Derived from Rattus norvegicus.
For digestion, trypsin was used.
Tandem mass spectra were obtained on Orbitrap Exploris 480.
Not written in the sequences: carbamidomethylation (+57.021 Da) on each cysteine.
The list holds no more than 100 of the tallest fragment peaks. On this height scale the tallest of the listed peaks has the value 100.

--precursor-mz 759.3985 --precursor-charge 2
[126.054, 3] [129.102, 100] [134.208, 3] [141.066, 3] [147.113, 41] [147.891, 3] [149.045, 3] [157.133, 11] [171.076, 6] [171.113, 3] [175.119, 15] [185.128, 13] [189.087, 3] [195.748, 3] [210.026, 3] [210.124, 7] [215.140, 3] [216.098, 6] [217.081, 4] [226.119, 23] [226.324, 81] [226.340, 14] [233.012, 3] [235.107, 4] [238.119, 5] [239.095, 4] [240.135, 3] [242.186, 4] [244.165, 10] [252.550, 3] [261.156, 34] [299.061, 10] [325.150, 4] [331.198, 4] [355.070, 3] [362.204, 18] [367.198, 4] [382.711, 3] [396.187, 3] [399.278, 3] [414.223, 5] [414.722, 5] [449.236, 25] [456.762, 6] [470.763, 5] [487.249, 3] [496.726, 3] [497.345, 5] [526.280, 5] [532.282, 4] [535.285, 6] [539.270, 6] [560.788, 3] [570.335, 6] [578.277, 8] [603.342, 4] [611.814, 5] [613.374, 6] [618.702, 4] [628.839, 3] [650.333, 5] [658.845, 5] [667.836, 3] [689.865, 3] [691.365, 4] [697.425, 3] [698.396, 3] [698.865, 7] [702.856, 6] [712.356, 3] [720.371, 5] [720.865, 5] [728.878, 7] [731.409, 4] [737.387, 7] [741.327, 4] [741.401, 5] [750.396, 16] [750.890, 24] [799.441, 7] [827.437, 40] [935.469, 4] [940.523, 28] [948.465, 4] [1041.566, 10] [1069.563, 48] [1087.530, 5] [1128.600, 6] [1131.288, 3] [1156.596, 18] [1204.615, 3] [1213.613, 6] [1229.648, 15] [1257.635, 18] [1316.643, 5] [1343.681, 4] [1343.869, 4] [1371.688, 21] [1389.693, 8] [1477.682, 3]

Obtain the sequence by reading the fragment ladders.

In neutral form, the 2+ precursor at m/z 759.3985 has a mass of 1516.782 Da.

The y series is read from the C-terminus and starts from water plus a proton (19.018):
y1 147.113: +128.095 = K
y2 261.156: +114.043 = N
y3 362.204: +101.048 = T
y4 449.236: +87.032 = S
y5 578.277: +129.041 = E
y6 691.365: +113.088 = L/I
y8 948.465: +257.100 = a gap, perhaps A + W, or C(+57.02) + P, or E + Q
Taking the last y ion from MH+ leaves 569.32 = an unread stretch

Start at 1.007 (a proton) and follow the b series from the N-terminus:
b2 185.128: +184.121 = a gap, perhaps A + L/I
b ion 570.335: +385.207 = an unread stretch
b ion 698.396: +128.061 = Q
b ion 827.437: +129.041 = E
b ion 940.523: +113.086 = L/I
b ion 1069.563: +129.040 = E
b ion 1156.596: +87.033 = S
b ion 1257.635: +101.039 = T
b ion 1371.688: +114.053 = N
From the last b ion to the whole peptide (MH+ - H2O): 128.09 = K

Together the steps give <184.121><385.207>QELESTNK, with each open stretch written as its mass. L stands for leucine or isoleucine, which have the same mass.

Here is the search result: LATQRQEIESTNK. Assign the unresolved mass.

184.121: LA, 184.121 by calculation
385.207: TQR, 385.207 by calculation
Whole peptide: calculated 1516.785 Da, measured 1516.782.

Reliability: confident, 99%
Matched peaks: y1-H2O+ 129.102, y1+ 147.113, a2+ 157.133, int ST-H2O 171.076, b2+ 185.128, int ST 189.087, int TN 216.098, int ES 217.081, y2+ 261.156, y3+ 362.204, b7++ 414.223, y4+ 449.236, b8++ 470.763, b9-H2O++ 526.280, b9++ 535.285, b5+ 570.335, y5+ 578.277, y6+ 691.365, b6+ 698.396, y12++ 702.856, parent-H2O++ 750.396, parent-NH3++ 750.890, a7+ 799.441, b7+ 827.437, b8+ 940.523, y8+ 948.465, a9+ 1041.566, b9+ 1069.563, y9-NH3+ 1087.530, a10+ 1128.600, b10+ 1156.596, a11+ 1229.648, b11+ 1257.635, y11-NH3+ 1316.643, b12+ 1371.688